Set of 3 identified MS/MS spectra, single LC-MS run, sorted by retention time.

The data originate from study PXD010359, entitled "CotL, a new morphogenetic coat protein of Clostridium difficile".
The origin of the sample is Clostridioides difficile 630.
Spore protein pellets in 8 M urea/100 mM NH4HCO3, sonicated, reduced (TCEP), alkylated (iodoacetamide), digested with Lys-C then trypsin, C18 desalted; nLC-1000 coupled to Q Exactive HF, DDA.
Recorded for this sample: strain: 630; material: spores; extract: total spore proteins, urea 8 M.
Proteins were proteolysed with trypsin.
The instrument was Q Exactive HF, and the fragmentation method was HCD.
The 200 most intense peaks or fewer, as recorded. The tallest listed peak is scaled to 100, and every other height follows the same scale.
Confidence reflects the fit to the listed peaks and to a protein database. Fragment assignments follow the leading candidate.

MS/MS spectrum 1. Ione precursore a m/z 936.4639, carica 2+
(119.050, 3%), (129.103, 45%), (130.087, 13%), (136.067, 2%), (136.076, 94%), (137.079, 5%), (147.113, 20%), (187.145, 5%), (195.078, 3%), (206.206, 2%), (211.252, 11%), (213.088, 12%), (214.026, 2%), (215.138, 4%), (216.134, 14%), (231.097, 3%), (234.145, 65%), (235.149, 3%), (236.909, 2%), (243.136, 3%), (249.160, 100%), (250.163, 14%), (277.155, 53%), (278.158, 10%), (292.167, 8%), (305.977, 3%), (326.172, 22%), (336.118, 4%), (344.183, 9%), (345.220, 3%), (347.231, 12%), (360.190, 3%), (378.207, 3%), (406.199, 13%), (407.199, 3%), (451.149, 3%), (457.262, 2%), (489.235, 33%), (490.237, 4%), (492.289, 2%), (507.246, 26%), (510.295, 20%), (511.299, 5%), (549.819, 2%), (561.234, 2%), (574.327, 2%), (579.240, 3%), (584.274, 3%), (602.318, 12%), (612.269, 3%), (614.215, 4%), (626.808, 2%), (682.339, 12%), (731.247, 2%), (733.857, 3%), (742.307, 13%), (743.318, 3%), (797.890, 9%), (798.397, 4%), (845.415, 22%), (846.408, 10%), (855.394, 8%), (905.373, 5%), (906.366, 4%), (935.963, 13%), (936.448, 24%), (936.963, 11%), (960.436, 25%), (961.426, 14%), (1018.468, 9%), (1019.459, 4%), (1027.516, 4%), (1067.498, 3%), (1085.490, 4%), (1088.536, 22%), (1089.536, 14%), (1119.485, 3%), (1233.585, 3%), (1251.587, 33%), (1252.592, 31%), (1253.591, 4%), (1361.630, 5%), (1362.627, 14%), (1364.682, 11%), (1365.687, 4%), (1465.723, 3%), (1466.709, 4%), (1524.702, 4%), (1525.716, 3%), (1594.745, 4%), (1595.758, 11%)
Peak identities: [(147.113, "y1"), (234.145, "y2"), (347.231, "y3"), (510.295, "y4"), (682.339, "y6"), (845.415, "y7"), (960.436, "y8"), (1088.536, "y9"), (1251.587, "y10"), (1364.682, "y11"), (1465.723, "y12"), (1594.745, "y13"), (797.890, "y13 2+"), (277.155, "b2"), (406.199, "b3"), (507.246, "b4"), (1361.630, "b11"), (1524.702, "b12"), (129.103, "y1-H2O"), (130.087, "y1-NH3"), (216.134, "y2-H2O"), (492.289, "y4-H2O"), (1233.585, "y10-H2O"), (489.235, "b4-H2O"), (602.318, "b5-H2O"), (249.160, "a2"), (378.207, "a3"), (935.963, "precursor 2+"), (187.145, "internal TI-CO"), (213.088, "internal ET-H2O"), (215.138, "internal TI"), (231.097, "internal ET"), (243.136, "internal IE"), (292.167, "internal YK"), (326.172, "internal IET-H2O"), (336.118, "internal DYG"), (344.183, "internal IET"), (451.149, "internal DYGD"), (136.076, "Imm-Y"), (137.079, "Imm-Y 13C"), (235.149, "y2 13C"), (250.163, "a2 13C"), (278.158, "b2 13C"), (407.199, "b3 13C"), (490.237, "b4-H2O 13C"), (511.299, "y4 13C"), (798.397, "y13 2+ 13C"), (1089.536, "y9 13C"), (1252.592, "y10 13C"), (1253.591, "y10 13C2"), (1362.627, "b11 13C"), (1365.687, "y11 13C"), (1525.716, "b12 13C"), (1595.758, "y13 13C")]
Likeliest peptide: YIETIYKDYGDYISK isolated at M+1
Est. probability: 0.99
Bonds covered: 12 of 14

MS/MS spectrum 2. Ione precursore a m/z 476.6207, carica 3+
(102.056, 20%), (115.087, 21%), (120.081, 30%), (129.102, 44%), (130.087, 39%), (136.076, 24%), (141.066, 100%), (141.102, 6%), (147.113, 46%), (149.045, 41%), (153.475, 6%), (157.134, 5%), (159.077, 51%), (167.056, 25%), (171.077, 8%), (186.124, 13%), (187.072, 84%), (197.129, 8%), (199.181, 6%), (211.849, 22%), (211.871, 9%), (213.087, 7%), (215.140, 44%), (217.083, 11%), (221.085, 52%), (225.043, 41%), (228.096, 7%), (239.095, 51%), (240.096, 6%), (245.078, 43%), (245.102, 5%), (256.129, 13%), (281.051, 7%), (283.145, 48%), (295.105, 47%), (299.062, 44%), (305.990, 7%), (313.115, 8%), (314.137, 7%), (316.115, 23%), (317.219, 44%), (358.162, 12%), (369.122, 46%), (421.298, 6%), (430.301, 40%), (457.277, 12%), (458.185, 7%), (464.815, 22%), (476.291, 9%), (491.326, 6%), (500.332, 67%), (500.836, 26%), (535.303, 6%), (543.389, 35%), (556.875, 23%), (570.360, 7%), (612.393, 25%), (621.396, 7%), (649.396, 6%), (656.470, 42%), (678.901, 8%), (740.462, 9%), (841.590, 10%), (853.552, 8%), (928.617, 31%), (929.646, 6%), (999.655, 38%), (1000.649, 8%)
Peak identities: [(147.113, "y1"), (317.219, "y3"), (430.301, "y4"), (543.389, "y5"), (656.470, "y6"), (841.590, "y7"), (421.298, "y7 2+"), (928.617, "y8"), (464.815, "y8 2+"), (999.655, "y9"), (500.332, "y9 2+"), (556.875, "y10 2+"), (621.396, "y11 2+"), (187.072, "b2"), (316.115, "b3"), (129.102, "y1-H2O"), (130.087, "y1-NH3"), (491.326, "y9-H2O 2+"), (612.393, "y11-H2O 2+"), (159.077, "a2"), (217.083, "internal DE-CO"), (245.078, "internal DE"), (358.162, "internal DEI"), (457.277, "internal IASK(+57.02)"), (102.056, "Imm-E"), (500.836, "y9 2+ 13C")]
Likeliest peptide: ADEIASK(+57.02)IIIGLK
Est. probability: 0.90
Bonds covered: 10 of 12

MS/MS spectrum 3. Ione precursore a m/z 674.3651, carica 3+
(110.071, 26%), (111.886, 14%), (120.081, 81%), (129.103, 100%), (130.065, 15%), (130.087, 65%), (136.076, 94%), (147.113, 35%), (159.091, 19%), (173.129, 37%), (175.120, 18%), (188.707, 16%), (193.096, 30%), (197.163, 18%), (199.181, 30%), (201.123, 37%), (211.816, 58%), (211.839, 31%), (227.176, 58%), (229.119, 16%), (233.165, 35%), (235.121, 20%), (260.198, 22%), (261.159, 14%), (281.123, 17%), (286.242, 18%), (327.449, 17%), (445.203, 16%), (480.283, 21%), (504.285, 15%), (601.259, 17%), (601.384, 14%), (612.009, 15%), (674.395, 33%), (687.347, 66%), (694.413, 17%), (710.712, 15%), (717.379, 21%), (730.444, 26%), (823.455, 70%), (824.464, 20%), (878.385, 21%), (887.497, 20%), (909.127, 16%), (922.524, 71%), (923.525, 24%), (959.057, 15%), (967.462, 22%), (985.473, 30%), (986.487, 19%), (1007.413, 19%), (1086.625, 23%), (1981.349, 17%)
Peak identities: [(147.113, "y1"), (480.283, "y4"), (694.413, "y6"), (823.455, "y7"), (922.524, "y8"), (687.347, "b6"), (985.473, "b10"), (129.103, "y1-H2O"), (130.087, "y1-NH3"), (967.462, "b10-H2O"), (120.081, "Imm-F"), (824.464, "y7 13C"), (923.525, "y8 13C")]
Likeliest peptide: KC(+57.02)AVIDPGGSLVETLSFVK isolated at M+1
Est. probability: 0.90
Bonds covered: 7 of 18